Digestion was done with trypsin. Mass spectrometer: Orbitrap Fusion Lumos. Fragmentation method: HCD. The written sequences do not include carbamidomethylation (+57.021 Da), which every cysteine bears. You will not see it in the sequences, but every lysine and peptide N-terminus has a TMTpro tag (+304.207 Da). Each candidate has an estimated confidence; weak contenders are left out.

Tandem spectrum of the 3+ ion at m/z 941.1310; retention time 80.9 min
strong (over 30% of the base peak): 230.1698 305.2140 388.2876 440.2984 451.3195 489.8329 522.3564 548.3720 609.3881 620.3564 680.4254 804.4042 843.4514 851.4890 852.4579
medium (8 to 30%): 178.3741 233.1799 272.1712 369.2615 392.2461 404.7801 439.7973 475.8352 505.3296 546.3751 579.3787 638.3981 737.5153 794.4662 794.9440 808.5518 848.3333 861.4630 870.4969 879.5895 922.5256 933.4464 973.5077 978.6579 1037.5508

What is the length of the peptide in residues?
Number of residues: 18.

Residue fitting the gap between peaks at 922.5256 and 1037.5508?
The observed gap, 115.0252, agrees with the residue mass of aspartate (D), 115.0269.

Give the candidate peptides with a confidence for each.
* KAAVLS[Phospho]DS[Phospho]EDDAGNASAK: secure

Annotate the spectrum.
305.2140: whole tag
369.2615: b(1)++
404.7801: b(2)++
440.2984: b(3)++
451.3195: y(1)
489.8329: b(4)++
505.3296: y(2)-NH3
522.3564: y(2)
546.3751: b(5)++
609.3881: y(3)
638.3981: b(7)-H3PO4++
680.4254: y(4)
737.5153: b(1)
794.4662: y(5)
808.5518: b(2)
851.4890: y(6)
879.5895: b(3)
922.5256: y(7)
978.6579: b(4)
1037.5508: y(8)